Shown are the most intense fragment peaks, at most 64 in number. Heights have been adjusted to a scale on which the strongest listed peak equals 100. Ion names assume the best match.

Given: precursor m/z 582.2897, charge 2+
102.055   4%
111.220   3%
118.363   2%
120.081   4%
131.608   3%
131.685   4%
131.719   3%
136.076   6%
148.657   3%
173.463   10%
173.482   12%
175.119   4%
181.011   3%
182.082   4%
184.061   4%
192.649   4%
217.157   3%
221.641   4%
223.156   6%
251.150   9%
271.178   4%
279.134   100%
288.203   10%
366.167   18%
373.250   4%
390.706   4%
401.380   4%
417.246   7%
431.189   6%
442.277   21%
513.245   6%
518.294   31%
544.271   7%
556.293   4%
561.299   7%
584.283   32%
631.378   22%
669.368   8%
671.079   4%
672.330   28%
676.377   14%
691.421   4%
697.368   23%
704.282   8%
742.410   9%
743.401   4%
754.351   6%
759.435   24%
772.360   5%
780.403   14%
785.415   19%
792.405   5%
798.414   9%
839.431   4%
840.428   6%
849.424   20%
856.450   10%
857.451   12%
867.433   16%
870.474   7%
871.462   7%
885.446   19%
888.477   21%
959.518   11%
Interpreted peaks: 182.082 = y1, 279.134 = y2, 366.167 = y3, 251.150 = b2, 513.245 = b4, 584.283 = b5, 697.368 = b6, 798.414 = b7, 885.446 = b8, 780.403 = b7-H2O, 390.706 = b7-H2O++, 867.433 = b8-H2O, 223.156 = a2, 669.368 = a6, 857.451 = a8, 120.081 = immonium F, 136.076 = immonium Y
Putative peptide: HIDFALTSPY
Probability correct: 0.75
Competing matches: HIFDALTSPY [0.20]
Neutral mass: 1162.565 Da

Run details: The specimen is from Schizosaccharomyces japonicus. Cells lysed in RIPA buffer; biotinylated proteins captured on streptavidin beads, trypsin-digested, desalted on SOLAµ plates; label-free nanoLC-MS/MS (Easy-nLC 1200, 60-min C18 gradient) on Orbitrap Fusion; MaxQuant search. Conditions of this sample: material: vegetative cells; genotype: Pab2-TurboID fusion; treatment: bait: Pab2-TurboID proximity labeling; extract: streptavidin enrichment of biotinylated proteins. The protease used was trypsin. Instrument: Orbitrap Fusion; fragmentation: HCD.